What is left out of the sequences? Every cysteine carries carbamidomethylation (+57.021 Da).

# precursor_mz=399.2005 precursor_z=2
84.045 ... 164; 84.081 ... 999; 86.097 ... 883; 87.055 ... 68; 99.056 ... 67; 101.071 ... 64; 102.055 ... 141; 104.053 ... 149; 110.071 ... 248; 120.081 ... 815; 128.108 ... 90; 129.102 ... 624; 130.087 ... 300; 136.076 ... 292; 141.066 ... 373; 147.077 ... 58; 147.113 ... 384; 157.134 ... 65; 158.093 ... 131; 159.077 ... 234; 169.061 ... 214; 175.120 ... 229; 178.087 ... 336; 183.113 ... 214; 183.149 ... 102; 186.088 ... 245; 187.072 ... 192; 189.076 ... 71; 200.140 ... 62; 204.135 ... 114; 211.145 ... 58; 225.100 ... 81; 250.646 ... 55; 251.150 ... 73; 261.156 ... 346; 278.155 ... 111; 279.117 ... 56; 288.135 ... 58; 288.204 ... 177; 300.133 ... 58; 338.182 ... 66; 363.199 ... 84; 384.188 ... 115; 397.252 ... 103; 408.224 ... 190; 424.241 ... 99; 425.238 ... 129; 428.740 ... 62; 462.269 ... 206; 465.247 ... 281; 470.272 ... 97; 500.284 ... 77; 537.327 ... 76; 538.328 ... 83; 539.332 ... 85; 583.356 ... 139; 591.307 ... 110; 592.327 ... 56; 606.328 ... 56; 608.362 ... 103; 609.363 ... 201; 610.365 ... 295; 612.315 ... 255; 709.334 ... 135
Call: ANFGFGGK
Probability: 0.99
Modifications: none
Calculated mass: 796.3868 Da
Error: -0.4 ppm
Cleavages seen: 6 of 7
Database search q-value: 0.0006
Neutral mass: 796.386 Da
Order taken from the database: A1-N2
Fragment annotation: imm. K-NH3 = 84.081; imm. N = 87.055; imm. F = 120.081; y1-H2O = 129.102; y1-NH3 = 130.087; y1 = 147.113; a2 = 158.093; b2-NH3 = 169.061; b2 = 186.088; y2 = 204.135; y3 = 261.156; y4 = 408.224; y5 = 465.247; y6 = 612.315; y7-NH3 = 709.334

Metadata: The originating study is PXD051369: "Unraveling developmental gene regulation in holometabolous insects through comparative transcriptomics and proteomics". The sample was sourced from Bombyx mori. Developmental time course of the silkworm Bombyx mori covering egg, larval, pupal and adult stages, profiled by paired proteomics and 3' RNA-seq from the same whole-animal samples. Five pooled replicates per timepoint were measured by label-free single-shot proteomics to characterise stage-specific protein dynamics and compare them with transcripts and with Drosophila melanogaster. Peptides were generated by digestion with trypsin. Data were collected with HCD fragmentation on Orbitrap Exploris 480.